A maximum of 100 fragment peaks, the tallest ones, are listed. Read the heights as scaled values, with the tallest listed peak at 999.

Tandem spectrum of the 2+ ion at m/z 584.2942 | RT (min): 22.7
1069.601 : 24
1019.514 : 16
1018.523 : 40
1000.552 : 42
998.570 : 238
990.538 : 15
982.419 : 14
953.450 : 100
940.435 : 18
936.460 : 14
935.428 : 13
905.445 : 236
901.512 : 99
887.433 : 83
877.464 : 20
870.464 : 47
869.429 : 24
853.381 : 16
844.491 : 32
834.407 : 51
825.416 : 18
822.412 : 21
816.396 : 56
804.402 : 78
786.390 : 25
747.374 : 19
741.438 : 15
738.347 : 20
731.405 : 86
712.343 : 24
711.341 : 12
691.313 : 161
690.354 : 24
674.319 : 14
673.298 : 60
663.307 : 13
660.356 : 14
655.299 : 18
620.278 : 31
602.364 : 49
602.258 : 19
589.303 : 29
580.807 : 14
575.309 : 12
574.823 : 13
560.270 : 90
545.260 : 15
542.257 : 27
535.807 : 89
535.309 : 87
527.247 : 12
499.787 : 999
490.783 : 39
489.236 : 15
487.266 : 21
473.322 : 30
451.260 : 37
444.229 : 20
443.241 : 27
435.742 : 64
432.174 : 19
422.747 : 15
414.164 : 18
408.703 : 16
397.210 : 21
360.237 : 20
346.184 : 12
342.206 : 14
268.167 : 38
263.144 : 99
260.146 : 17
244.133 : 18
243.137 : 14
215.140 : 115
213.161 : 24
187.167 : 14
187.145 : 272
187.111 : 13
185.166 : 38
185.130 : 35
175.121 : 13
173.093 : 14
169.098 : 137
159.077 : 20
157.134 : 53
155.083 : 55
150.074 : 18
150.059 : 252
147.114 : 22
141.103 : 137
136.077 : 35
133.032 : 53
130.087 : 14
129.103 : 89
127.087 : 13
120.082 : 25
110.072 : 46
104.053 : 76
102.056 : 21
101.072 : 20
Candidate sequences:
  TIMKDTGSALM (99%)
Calculated mass: 1166.5675 Da
Explained intensity: 29%
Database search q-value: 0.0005
Source protein: Cell division protein FtsZ (ftsZ, A0A1M6CE60)
What each peak is: 187.145 a2; 150.059 y1; 905.445 b9; 215.140 b2; 953.450 y9; 263.144 y2; 887.433 b9-H2O; 804.402 y8-H2O; 104.053 M immonium; 816.396 b8-H2O; 834.407 b8; 1018.523 b10; 589.303 b5; 690.354 b6; 822.412 y8; 747.374 b7; 408.703 b8-H2O++; 990.538 a10; 346.184 b3

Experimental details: The sample analysed here came from Desulfofundulus sp. TPOSR. The protein sample was treated with trypsin for digestion. Instrument used: Orbitrap Exploris 480. Fragmentation used: HCD.